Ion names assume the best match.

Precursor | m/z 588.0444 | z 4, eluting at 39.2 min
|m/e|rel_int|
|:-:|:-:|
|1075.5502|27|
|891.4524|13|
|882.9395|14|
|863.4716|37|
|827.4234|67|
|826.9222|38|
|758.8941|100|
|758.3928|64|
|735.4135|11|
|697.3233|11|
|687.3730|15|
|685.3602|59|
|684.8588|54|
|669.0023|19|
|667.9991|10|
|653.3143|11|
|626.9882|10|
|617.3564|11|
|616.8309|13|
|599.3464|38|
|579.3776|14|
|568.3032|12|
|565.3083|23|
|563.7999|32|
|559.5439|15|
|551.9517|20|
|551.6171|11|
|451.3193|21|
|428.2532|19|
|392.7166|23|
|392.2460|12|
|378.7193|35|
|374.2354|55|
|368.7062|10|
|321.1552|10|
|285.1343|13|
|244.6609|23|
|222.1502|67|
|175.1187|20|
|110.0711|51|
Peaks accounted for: immonium H at 110.0711, y1+ at 175.1187, internal HF at 285.1343, y2-NH3+ at 321.1552, b4-H3PO4++ at 368.7062, y13+++ at 551.6171, y13+++ M+1 at 551.9517, y4+ at 565.3083, b3-H3PO4+ at 599.3464, y11++ at 684.8588, y11++ M+1 at 685.3602, b3+ at 697.3233, y6+ at 735.4135, y12++ at 758.3928, b10-H3PO4++ at 758.8941, y13++ at 826.9222, y13++ M+1 at 827.4234, y7+ at 863.4716, y9+ at 1075.5502
Shortlist:
- (+304.21)-S(+79.97)PQHFHRPDQGINIYR [0.99]
Mass error: -0.6 ppm | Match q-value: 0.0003 | Protein: Actin-binding LIM protein 1 (Ablim1, E9Q9C7) | Residues: 397-412 | Protein's organism: Mus musculus | Observed mass: 2348.148 Da | Residues whose order the peaks leave open: S1-Q3, H6-R7, P8-D9, G11-I12, N13-Y15

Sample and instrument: Species of origin: Mus musculus. The sample was digested using trypsin. The experiment used HCD for fragmentation.